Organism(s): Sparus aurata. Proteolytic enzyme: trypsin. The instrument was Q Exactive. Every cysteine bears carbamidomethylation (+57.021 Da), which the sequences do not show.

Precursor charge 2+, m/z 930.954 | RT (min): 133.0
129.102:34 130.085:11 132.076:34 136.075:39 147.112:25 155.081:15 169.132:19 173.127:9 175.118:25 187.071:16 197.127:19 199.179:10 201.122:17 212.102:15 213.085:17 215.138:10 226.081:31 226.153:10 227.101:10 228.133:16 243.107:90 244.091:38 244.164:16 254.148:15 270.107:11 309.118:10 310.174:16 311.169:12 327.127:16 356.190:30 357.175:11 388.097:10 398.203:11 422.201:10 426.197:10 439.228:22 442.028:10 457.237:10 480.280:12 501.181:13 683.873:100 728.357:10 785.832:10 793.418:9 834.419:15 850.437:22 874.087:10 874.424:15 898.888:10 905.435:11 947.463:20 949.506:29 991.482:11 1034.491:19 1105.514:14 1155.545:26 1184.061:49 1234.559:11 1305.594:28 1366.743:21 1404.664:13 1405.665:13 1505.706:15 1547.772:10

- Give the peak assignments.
  129.102,y1-H2O
130.085,y1-NH3
136.075,immonium Y
147.112,y1
226.081,b2-NH3
243.107,b2
310.174,y2
356.190,b3
439.228,b4-H2O
457.237,b4
480.280,y4
905.435,y7
1105.514,y9
1234.559,y10
1305.594,y11
1404.664,y12
1405.665,y12 13C
1505.706,y13

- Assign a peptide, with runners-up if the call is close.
  NQLTVAEAEYFDAVYK, near certain